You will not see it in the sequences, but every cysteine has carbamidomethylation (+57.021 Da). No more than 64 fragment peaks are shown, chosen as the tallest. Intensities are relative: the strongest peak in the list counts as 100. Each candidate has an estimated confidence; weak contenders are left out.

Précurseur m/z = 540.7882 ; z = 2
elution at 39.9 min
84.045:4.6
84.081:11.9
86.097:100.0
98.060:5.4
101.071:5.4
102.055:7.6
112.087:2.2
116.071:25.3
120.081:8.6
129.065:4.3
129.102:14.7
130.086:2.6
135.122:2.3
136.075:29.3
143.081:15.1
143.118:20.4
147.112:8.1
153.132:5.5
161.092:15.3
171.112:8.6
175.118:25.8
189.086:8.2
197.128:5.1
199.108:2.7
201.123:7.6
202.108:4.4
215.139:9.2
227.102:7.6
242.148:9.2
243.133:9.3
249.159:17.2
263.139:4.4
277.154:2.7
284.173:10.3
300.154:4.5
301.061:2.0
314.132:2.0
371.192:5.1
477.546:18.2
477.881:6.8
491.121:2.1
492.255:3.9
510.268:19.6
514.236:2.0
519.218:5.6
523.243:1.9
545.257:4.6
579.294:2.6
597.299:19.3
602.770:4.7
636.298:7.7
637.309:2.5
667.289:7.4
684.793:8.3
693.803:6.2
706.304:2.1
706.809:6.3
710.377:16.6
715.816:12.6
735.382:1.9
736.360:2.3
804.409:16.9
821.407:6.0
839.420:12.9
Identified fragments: 153.132 y1 +K(+6.02); 284.173 y2 +M; 510.268 y4 +PE; 597.299 y5 +S; 710.377 y6 +L; 839.420 y7 +E; 129.065 b2 +AG; 242.148 b3 +L; 371.192 b4 +E; 135.122 y1-H2O; 492.255 y4-H2O; 579.294 y5-H2O; 821.407 y7-H2O; 101.071 a2; 300.154 internal-GLE; 314.132 internal-SPE; 84.045 immonium E-H2O; 86.097 immonium L/I; 102.055 immonium E
Sequence: AGLELSPEMK(+6.02)
ID confidence: 0.99
Calculated monoisotopic mass: 1079.5628 Da; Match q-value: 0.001; Protein: Calbindin (Calb1, P12658); Precursor neutral mass: 1079.562 Da; Order not fixed by the main ion series: A1-G2, P7-E8

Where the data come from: The specimen is from Mus musculus. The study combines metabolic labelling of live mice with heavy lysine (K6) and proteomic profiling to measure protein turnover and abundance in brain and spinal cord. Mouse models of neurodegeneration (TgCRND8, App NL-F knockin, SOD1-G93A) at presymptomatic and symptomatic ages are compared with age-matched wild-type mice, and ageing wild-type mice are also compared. Experimental condition: medium: heavy lysine (13C6-lysine) diet. The proteins were cleaved with trypsin. Instrument = Q Exactive; fragmentation = HCD.